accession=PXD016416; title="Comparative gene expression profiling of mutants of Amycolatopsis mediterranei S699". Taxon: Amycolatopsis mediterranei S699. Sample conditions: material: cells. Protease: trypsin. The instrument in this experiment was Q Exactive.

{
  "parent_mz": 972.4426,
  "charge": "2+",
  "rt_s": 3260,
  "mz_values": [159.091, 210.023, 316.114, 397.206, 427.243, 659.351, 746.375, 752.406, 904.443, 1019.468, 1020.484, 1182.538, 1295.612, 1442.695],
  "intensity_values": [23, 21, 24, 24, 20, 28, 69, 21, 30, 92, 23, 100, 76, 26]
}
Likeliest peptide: ADEWFLYDSASPTASGAR - 90%
Mods: none
Chemical formula: C86H122N22O30
Precursor error: +0.5 ppm
Explained intensity: 81%
Organism: Amycolatopsis mediterranei
Peak identities: W immonium 159.091, b3 316.114, y7 659.351, y8 746.375, y10 904.443, y11 1019.468, y12 1182.538, y13 1295.612, y14 1442.695